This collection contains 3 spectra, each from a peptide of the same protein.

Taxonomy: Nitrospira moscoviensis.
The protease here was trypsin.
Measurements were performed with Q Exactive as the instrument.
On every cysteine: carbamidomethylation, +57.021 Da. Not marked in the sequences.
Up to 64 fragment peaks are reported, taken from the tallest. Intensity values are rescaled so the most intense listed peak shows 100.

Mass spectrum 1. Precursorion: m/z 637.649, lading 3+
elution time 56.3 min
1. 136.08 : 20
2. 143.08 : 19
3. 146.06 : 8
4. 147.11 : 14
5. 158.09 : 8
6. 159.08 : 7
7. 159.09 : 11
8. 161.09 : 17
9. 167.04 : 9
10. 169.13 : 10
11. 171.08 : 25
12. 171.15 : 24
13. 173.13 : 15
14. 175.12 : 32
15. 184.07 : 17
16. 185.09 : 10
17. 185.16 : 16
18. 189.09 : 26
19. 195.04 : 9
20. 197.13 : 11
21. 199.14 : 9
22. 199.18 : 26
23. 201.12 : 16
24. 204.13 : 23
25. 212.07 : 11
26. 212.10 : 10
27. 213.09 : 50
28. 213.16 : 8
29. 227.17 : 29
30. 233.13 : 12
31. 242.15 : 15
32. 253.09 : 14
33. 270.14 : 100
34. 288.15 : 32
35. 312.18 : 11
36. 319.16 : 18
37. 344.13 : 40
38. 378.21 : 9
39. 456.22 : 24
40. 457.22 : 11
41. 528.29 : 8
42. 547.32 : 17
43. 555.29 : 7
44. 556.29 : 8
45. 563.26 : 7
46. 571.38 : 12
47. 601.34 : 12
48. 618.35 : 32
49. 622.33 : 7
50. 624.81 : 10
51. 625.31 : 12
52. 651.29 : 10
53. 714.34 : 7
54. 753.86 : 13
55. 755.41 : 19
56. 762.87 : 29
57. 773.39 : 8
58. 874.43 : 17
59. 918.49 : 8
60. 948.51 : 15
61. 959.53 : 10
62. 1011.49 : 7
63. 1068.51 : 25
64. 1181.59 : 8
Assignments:
| m/z | ion |
|---|---|
| 147.11 | y1 +K |
| 204.13 | y2 +G |
| 319.16 | y3 +N(deam) |
| 456.22 | y4 +H |
| 555.29 | y5 +V |
| 773.39 | y7 +FA |
| 874.43 | y8 +T |
| 1011.49 | y9 +H |
| 1068.51 | y10 +G |
| 1181.59 | y11 +I |
| 714.34 | y13^2 +DM |
| 762.87 | y14^2 +P |
| 189.09 | b2 +ST |
| 288.15 | b3 +V |
| 753.86 | y14-18^2 |
| 171.08 | b2-18 |
| 270.14 | b3-18 |
| 161.09 | a2 |
| 344.13 | internal PDM |
| 457.22 | internal HTFA |
| 651.29 | internal PDMIGH |
Potential peptides:
1. STVVPDMIGHTFAVHN(deam)GK (0.99)

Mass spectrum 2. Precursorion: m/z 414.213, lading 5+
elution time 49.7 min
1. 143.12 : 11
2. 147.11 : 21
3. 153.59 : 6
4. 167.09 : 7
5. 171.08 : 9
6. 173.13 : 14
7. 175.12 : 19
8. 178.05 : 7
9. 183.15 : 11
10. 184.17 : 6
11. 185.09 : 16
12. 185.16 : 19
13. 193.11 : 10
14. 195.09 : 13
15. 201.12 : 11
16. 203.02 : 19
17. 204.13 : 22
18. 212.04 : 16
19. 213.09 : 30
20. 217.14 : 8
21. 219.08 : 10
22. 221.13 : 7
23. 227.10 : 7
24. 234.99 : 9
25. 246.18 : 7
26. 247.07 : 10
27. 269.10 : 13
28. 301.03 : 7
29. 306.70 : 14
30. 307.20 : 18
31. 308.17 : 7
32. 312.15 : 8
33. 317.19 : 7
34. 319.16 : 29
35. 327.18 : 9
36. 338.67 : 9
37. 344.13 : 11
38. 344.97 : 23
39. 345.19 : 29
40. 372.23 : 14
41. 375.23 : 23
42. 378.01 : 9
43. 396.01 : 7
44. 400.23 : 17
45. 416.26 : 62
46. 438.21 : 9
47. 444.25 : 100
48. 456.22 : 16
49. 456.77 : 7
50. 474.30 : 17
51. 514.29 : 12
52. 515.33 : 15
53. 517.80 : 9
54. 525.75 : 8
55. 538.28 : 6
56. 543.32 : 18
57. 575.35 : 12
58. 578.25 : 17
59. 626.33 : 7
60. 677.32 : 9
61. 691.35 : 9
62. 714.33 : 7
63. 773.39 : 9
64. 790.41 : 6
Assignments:
| m/z | ion |
|---|---|
| 147.11 | y1 +K |
| 204.13 | y2 +G |
| 319.16 | y3 +N(deam) |
| 456.22 | y4 +H |
| 773.39 | y7 +FAV |
| 714.33 | y13^2 |
| 345.19 | b3 +RST |
| 444.25 | b4 +V |
| 543.32 | b5 +V |
| 525.75 | y10-18^2 |
| 327.18 | b3-18 |
| 317.19 | a3 |
| 416.26 | a4 |
| 515.33 | a5 |
| 308.17 | internal IGH |
| 312.15 | internal VPD |
| 344.13 | internal PDM |
Potential peptides:
1. RSTVVPDMIGHTFAVHN(deam)GK (0.99)

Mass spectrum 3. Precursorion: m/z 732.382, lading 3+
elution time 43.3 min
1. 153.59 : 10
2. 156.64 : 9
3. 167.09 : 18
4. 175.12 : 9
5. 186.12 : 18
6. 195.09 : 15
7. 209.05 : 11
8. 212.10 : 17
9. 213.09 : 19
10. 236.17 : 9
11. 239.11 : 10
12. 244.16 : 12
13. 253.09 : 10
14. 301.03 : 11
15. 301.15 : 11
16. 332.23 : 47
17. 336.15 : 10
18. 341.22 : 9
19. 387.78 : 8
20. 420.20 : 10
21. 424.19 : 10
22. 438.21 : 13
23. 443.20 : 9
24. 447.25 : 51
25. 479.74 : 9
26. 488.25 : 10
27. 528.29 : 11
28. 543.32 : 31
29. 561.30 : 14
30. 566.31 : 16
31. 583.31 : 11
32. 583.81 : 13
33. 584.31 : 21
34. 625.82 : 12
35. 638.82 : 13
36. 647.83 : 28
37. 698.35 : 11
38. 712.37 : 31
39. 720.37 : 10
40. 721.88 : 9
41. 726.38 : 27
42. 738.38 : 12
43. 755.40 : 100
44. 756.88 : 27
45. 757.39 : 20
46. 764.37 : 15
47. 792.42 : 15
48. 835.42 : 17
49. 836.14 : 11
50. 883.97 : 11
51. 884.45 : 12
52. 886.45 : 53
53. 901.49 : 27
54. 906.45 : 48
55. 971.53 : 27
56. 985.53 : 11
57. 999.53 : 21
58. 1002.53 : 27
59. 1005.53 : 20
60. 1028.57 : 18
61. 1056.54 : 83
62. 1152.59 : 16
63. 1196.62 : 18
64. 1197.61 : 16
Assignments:
| m/z | ion |
|---|---|
| 332.23 | y3 +GKK |
| 447.25 | y4 +N(deam) |
| 584.31 | y5 +H |
| 901.49 | y8 +FAV |
| 1002.53 | y9 +T |
| 1196.62 | y11 +GH |
| 543.32 | b5 |
| 755.40 | b7 +PD |
| 886.45 | b8 +M |
| 999.53 | b9 +I |
| 1056.54 | b10 +G |
| 647.83 | b12^2 +HT |
| 756.88 | b14^2 +FA |
| 884.45 | y8-17 |
| 561.30 | y10-18^2 |
| 738.38 | b7-17 |
| 638.82 | b12-18^2 |
| 712.37 | b13-18^2 |
| 971.53 | a9 |
| 726.38 | parent-18^3 |
| 167.09 | internal GH-28 |
| 186.12 | internal GK |
| 195.09 | internal GH |
| 213.09 | internal PD |
| 239.11 | internal HT |
| 253.09 | internal HN(deam) |
| 301.15 | internal N(deam)GK |
| 438.21 | internal HN(deam)GK |
| 443.20 | internal GHTF |
Potential peptides:
1. RSTVVPDMIGHTFAVHN(deam)GKK (0.98)

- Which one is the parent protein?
  Small ribosomal subunit protein uS19 (rpsS, A0A0K2G9L0).

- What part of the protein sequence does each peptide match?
  RSTVVPDMIGHTFAVHNGK (37-55), RSTVVPDMIGHTFAVHNGKK (37-56), STVVPDMIGHTFAVHNGK (38-55).

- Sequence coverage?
  20 of 95 residues (21%).